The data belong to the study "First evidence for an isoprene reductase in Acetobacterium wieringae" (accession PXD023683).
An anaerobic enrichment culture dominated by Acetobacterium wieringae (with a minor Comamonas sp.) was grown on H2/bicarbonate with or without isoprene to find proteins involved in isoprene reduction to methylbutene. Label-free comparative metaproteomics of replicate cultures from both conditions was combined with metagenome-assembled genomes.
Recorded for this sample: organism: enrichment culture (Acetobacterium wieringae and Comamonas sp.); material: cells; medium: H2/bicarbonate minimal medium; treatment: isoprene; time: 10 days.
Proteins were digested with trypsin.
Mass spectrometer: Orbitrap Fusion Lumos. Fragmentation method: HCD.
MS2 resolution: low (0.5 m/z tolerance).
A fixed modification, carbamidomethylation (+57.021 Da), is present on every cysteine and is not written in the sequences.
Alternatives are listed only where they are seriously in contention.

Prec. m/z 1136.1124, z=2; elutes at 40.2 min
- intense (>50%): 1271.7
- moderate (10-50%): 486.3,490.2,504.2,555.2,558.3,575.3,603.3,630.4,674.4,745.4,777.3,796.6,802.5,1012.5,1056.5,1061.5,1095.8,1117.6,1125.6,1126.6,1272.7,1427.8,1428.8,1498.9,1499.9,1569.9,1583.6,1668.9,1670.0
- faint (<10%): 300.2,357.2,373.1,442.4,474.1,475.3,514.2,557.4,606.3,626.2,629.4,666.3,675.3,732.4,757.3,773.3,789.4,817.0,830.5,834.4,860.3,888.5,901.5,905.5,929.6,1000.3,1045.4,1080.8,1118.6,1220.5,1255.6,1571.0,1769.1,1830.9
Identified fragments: 486.3 [b5-H2O], 504.2 [b5], 575.3 [a6], 603.3 [b6], 606.3 [y5], 674.4 [a7], 745.4 [a8], 773.3 [b8], 777.3 [y7], 888.5 [y8-NH3], 901.5 [b10], 905.5 [y8], 1061.5 [y10], 1271.7 [y12], 1272.7 [y12 M+1], 1427.8 [y14], 1428.8 [y14 M+1], 1498.9 [y15], 1569.9 [y16], 1571.0 [y16 M+1], 1668.9 [y17], 1670.0 [y17 M+1]
Top hit: FGDLAVVAAGVPLGVQGNTNMIK
Match probability: 99%
Molecular formula: C101H167N27O30S
Calculated mass: 2270.2093 Da
Precursor mass error: +0.4 ppm
Matched intensity: 50%
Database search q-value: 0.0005
Order not fixed by the main ion series: F1-A5, P12-L13, G14-V15, G17-N18, T19-K23